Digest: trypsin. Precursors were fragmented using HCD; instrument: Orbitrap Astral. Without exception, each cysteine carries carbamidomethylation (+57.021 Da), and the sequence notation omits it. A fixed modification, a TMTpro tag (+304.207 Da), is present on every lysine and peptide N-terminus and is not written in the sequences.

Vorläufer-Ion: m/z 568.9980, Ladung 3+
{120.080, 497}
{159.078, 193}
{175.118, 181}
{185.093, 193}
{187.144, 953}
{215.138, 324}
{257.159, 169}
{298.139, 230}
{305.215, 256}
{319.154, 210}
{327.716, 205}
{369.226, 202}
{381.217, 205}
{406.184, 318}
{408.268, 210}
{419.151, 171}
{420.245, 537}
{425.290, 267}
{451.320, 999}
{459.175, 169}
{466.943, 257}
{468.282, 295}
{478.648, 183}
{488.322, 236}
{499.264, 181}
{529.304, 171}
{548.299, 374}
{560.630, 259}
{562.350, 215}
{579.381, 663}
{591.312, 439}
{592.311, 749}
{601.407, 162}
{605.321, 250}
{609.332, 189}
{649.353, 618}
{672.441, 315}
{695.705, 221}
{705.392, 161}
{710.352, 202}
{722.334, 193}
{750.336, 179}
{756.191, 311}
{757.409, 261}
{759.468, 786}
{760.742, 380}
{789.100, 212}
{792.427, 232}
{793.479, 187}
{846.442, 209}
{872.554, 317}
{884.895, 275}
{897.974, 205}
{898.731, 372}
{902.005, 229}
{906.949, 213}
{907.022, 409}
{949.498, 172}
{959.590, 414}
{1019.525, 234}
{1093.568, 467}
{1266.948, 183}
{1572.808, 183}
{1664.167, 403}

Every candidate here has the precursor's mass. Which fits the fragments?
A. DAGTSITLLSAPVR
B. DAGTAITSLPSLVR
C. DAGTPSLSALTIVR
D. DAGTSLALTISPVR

Candidate C.

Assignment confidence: 0.99
Peak labels: 759.468 y7, 649.353 b4, 420.245 b1, 959.590 y9, 548.299 b3, 872.554 y8, 672.441 y6, 305.215 tag ion, 488.322 y4, 327.716 y6-H2O++, 175.118 y1, 257.159 y2-NH3, 601.407 y5